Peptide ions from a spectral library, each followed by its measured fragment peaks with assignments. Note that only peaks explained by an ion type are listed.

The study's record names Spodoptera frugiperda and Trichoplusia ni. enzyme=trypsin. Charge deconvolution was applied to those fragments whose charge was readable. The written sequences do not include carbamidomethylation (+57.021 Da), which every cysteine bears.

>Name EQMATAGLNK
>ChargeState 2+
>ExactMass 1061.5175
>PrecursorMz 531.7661
129.066/28 (internal-AG)
129.103/12 (y1-H2O)
147.113/8 (y1)
173.092/6 (internal-AT)
175.090/3 (internal-MA-CO)
203.085/3 (internal-MA)
230.114/6 (a2)
240.098/66 (b2-H2O)
241.080/9 (b2-NH3)
243.147/2 (y2-H2O)
244.130/8 (y2-NH3)
258.109/37 (b2)
261.156/31 (y2)
286.121/2 (internal-MAT-H2O)
304.134/2 (internal-MAT)
356.193/2 (internal-AGLN)
371.139/45 (b3-H2O)
374.241/6 (y3)
389.152/3 (b3)
394.210/5 (y8-H2O++)
414.238/3 (y4-NH3)
431.261/40 (y4)
442.177/5 (b4-H2O)
502.298/45 (y5)
603.347/83 (y6)
656.372/11 (y7-H2O)
674.384/88 (y7)
787.414/10 (y8-H2O)
805.425/100 (y8)
915.465/10 (y9-H2O)
//
Chance of being right: 99%

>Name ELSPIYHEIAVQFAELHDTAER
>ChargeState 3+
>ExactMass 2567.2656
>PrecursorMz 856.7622
120.081/23 (imm F)
175.119/20 (y1)
215.139/43 (a2)
243.134/20 (b2)
253.093/15 (internal-HD)
267.108/7 (internal-HE)
312.153/11 (b3-H2O)
364.669/33 (y6++)
430.172/7 (internal-YHE)
451.230/8 (internal-HEIA)
476.249/45 (y4)
521.251/6 (y9++)
591.273/43 (y5)
640.311/15 (internal-PIYHE)
650.301/18 (y11-NH3++)
728.334/89 (y6)
840.421/17 (b7)
841.421/82 (y7)
969.468/16 (b8)
970.462/61 (y8)
1014.994/7 (y17++)
1041.498/84 (y9)
1082.551/17 (b9)
1135.577/15 (b10-H2O)
1153.591/39 (b10)
1163.578/14 (y20++)
1188.562/100 (y10)
1252.660/38 (b11)
1299.606/8 (y11-NH3)
1316.618/49 (y11)
1380.702/9 (b12)
1486.719/30 (y13)
1865.914/51 (y16)
2239.117/26 (y19)
//
Chance of being right: 99%